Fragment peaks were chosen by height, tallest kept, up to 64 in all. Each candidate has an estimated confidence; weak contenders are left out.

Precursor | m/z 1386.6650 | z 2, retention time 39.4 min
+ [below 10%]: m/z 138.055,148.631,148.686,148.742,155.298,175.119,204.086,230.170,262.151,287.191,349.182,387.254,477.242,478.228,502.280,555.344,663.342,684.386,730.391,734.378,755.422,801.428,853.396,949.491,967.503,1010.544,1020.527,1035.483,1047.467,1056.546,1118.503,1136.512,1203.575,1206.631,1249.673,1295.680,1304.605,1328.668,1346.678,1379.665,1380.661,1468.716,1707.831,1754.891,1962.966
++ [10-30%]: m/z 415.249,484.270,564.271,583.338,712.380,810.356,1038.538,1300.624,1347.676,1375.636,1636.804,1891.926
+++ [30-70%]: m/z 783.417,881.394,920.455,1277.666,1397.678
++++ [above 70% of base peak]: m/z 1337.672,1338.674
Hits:
1) (+229.16)-GQS(+79.97)VEAPSAPAAPPPADWAVSQSSR (confidence 0.99)
Modified residues: a TMT 6/10/11-plex tag on the N-terminus and phosphorylation on S3 | Calculated mass: 2771.3119 Da | Share of listed intensity explained: 73% | Source protein: Intersectin-1 (itsn1, A0A8M2BIP7) | Neutral mass: 2771.315 Da
Labelled peaks: 175.119 -> y1, 262.151 -> y2, 349.182 -> y3, 477.242 -> y4, 564.271 -> y5, 663.342 -> y6, 734.378 -> y7, 920.455 -> y8, 1035.483 -> y9, 1203.575 -> y11, 1300.624 -> y12, 1397.678 -> y13, 1468.716 -> y14, 1636.804 -> y16, 1707.831 -> y17, 1891.926 -> y19, 1962.966 -> y20, 287.191 -> b1, 415.249 -> b2, 810.356 -> b5, 881.394 -> b6, 1136.512 -> b9, 1304.605 -> b11, 1375.636 -> b12, 1379.665 -> y13-H2O, 1380.661 -> y13-NH3, 484.270 -> b3-H3PO4, 583.338 -> b4-H3PO4, 712.380 -> b5-H3PO4, 783.417 -> b6-H3PO4, 967.503 -> b8-H3PO4, 1047.467 -> b8-H2O, 1038.538 -> b9-H3PO4, 1118.503 -> b9-H2O, 1206.631 -> b11-H3PO4, 1277.666 -> b12-H3PO4, 1754.891 -> b17-H3PO4, 387.254 -> a2, 853.396 -> a6, 1337.672 -> parent-H3PO4++, 478.228 -> int. PPPAD, 230.170 -> cleaved tag

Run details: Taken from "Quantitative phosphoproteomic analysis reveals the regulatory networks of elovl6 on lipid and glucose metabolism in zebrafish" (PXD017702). The specimen is from Danio rerio. Sample conditions: material: liver; extract: IMAC phosphopeptide enrichment; tmt mix: wild type and elovl6 knockout livers. The digestion used trypsin. Recorded with HCD fragmentation (instrument: Q Exactive Plus).